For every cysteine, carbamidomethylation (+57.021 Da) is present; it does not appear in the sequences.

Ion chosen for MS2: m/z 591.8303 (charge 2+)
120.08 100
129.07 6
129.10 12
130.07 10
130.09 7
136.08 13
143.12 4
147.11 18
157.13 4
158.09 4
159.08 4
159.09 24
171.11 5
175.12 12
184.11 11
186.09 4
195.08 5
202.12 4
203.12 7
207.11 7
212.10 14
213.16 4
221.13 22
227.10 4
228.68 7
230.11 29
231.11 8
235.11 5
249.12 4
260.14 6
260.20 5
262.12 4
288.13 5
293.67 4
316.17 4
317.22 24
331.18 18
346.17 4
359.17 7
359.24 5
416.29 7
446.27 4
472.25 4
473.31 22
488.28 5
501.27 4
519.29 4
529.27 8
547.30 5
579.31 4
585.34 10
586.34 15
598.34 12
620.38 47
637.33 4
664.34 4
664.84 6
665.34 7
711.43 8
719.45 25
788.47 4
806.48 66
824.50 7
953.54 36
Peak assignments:
| m/z | ion |
|---|---|
| 147.11 | y(1) +K |
| 260.20 | y(2) +L |
| 317.22 | y(3) +G |
| 416.29 | y(4) +V |
| 473.31 | y(5) +G |
| 620.38 | y(6) +F |
| 719.45 | y(7) +V |
| 806.48 | y(8) +S |
| 953.54 | y(9) +F |
| 129.07 | b(2) +AG |
| 230.11 | b(3) +T |
| 129.10 | y(1)-H2O |
| 130.09 | y(1)-NH3 |
| 788.47 | y(8)-H2O |
| 547.30 | y(11)-H2O²⁺ |
| 212.10 | b(3)-H2O |
| 359.17 | b(4)-H2O |
| 202.12 | a(3) |
| 143.12 | internal-GL-CO |
| 159.08 | internal-GT |
| 171.11 | internal-GL |
| 207.11 | internal-FS-CO |
| 221.13 | internal-TF-CO |
| 231.11 | internal-TF-H2O |
| 235.11 | internal-FS |
| 249.12 | internal-TF |
| 120.08 | immonium F |
Proposed peptide: AGTFSVFGVGLK, very strong
Monoisotopic mass: 1181.6445 Da | Mass error: +1.3 ppm | Bond coverage: 10 of 11 | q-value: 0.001 | Measured neutral mass: 1181.646 Da | Stretches of unproven order: A1-G2

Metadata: The proteins had been digested by trypsin. For these measurements the instrument was Q Exactive HF and fragmentation was done by HCD.